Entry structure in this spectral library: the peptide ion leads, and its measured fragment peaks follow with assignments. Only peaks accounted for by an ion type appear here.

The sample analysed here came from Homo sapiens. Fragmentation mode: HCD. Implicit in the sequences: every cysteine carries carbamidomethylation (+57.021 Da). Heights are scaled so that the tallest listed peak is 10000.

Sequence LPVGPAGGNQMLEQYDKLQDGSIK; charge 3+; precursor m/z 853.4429
129.1032 | 10000 y1-18
130.0873 | 568 y1-17
147.1135 | 1598 y1
183.1504 | 5665 a2
211.1453 | 7225 b2
226.1197 | 790 int GPA
254.1506 | 1586 int PVG
260.1443 | 1726 y5^2
367.2369 | 2212 b4
404.2535 | 1986 y4
647.3421 | 529 y6
760.4167 | 640 y7
815.7416 | 1363 y23^3
891.4725 | 793 b10
1003.5358 | 581 y9
1012.5034 | 566 y18^2
1022.5029 | 512 b11
1088.0377 | 713 y20-17^2
1096.5264 | 1018 y20^2
1125.0513 | 1466 y21^2
1125.5498 | 3195 y21^2 iso1
1174.5862 | 495 y22^2
1277.6250 | 511 y11-17
Chance of being right: 0.99